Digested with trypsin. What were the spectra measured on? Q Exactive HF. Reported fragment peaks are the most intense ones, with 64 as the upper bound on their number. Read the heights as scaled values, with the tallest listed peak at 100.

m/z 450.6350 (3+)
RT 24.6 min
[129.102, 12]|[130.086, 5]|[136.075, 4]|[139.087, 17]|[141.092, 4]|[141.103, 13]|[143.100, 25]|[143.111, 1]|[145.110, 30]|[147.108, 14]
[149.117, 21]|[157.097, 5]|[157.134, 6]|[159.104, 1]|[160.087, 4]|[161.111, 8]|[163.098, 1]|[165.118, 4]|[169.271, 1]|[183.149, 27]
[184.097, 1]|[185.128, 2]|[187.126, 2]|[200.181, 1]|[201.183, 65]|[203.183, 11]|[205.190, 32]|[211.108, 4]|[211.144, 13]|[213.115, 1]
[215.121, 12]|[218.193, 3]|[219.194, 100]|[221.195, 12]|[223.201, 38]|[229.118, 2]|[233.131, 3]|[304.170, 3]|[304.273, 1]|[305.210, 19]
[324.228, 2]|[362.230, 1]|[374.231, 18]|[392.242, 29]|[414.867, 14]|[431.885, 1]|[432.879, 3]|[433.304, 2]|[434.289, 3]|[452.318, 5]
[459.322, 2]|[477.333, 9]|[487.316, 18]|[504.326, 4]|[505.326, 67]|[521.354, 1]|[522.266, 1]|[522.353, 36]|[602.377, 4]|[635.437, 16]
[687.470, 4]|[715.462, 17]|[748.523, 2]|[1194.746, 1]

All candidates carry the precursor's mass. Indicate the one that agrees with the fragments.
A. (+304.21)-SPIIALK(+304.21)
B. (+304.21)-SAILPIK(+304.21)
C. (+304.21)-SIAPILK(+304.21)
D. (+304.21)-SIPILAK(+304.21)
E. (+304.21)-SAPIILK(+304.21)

Selected: D, (+304.21)-SIPILAK(+304.21). Series b and y, matched ions: 5 for A, 1 for B, 2 for C, 7 for D and 1 for E.

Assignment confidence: 98%
Peaks accounted for:
522.353: y2+
635.437: y3+
748.523: y4+
392.242: b1+
505.326: b2+
602.377: b3+
715.462: b4+
433.304: y1-H2O+
434.289: y1-NH3+
487.316: b2-H2O+
477.333: a2+
687.470: a4+
324.228: int(IPI)
305.210: cleaved tag